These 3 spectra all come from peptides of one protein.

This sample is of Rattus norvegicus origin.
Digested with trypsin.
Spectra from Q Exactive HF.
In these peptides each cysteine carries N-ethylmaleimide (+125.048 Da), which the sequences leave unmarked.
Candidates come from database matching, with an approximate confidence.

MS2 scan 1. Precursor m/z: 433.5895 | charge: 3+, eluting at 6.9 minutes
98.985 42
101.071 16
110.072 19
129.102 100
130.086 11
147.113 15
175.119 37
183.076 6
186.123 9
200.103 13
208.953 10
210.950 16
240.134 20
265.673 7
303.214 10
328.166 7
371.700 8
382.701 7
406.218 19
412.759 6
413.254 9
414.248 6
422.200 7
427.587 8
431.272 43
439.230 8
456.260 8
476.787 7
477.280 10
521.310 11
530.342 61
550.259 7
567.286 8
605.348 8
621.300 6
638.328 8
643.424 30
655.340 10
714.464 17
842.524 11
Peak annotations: 175.119 is y1+ +R | 303.214 is y2+ +K | 431.272 is y3+ +Q | 530.342 is y4+ +V | 265.673 is y4++ | 643.424 is y5+ +L | 714.464 is y6+ +A | 842.524 is y7+ +Q | 521.310 is y9++ +AQ | 414.248 is y3-NH3+ | 413.254 is y7-NH3++ | 477.280 is y8-NH3++ | 240.134 is b2-H2O+ | 439.230 is b4-H2O+ | 567.286 is b5-H2O+ | 638.328 is b6-H2O+ | 427.587 is parent-H2O+++ | 200.103 is AQ internal | 456.260 is KAQQ internal | 101.071 is imm Q
Candidate: EKAQQALVQKR
Confidence: 0.99

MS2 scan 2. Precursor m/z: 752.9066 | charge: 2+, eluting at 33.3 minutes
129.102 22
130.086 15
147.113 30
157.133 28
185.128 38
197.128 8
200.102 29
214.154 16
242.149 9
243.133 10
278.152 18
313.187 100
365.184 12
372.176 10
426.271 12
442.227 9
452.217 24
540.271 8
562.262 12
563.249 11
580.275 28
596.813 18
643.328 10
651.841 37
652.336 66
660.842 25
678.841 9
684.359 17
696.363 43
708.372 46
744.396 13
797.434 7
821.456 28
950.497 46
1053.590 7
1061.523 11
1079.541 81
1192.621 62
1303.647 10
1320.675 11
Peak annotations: 147.113 is y1+ +K | 278.152 is y2+ +M | 365.184 is y3+ +S | 452.217 is y4+ +S | 580.275 is y5+ +Q | 708.372 is y6+ +K | 821.456 is y7+ +I | 950.497 is y8+ +E | 1079.541 is y9+ +E | 540.271 is y9++ | 1192.621 is y10+ +L | 596.813 is y10++ | 1320.675 is y11+ +Q | 660.842 is y11++ | 696.363 is y12++ +A | 185.128 is b2+ +IA | 313.187 is b3+ +Q | 426.271 is b4+ +L | 684.359 is b6+ +EE | 797.434 is b7+ +I | 1053.590 is b9+ +KQ | 129.102 is y1-H2O+ | 130.086 is y1-NH3+ | 562.262 is y5-H2O+ | 563.249 is y5-NH3+ | 1061.523 is y9-H2O+ | 1303.647 is y11-NH3+ | 651.841 is y11-H2O++ | 652.336 is y11-NH3++ | 157.133 is a2+ | 744.396 is parent-NH3++ | 200.102 is AQ internal | 214.154 is QL-CO internal | 242.149 is QL internal | 243.133 is LE internal | 372.176 is LEE internal | 442.227 is AQLE internal
Candidate: IAQLEEIKQSSMK
Confidence: 0.99

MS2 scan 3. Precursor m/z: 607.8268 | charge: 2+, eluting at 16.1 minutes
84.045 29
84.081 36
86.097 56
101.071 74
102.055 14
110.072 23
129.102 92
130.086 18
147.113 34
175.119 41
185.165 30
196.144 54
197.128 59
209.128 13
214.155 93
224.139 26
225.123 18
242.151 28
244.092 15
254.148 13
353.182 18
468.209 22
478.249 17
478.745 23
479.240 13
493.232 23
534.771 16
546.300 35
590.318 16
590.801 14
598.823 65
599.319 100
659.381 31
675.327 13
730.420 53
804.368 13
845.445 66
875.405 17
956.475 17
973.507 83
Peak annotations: 147.113 is y1+ +K | 546.300 is y4+ +NRE | 659.381 is y5+ +I | 730.420 is y6+ +A | 845.445 is y7+ +D | 973.507 is y8+ +Q | 242.151 is b2+ +QI | 534.771 is b9++ | 129.102 is y1-H2O+ | 130.086 is y1-NH3+ | 956.475 is y8-NH3+ | 478.249 is y8-H2O++ | 478.745 is y8-NH3++ | 224.139 is b2-H2O+ | 225.123 is b2-NH3+ | 353.182 is b3-NH3+ | 468.209 is b4-NH3+ | 101.071 is a1+ | 214.155 is a2+ | 598.823 is parent-H2O++ | 599.319 is parent-NH3++ | 244.092 is QD internal | 84.045 is imm E-H2O | 84.081 is imm K-NH3 | 86.097 is imm L/I | 102.055 is imm E
Candidate: QIQDAINREK
Confidence: 0.99

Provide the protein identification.
ATP synthase peripheral stalk subunit b, mitochondrial (Atp5pb, P19511).

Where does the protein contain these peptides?
IAQLEEIKQSSMK (132-144), QIQDAINREK (145-154), EKAQQALVQKR (153-163).

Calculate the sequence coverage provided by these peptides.
A total of 32 of 256 residues (12%).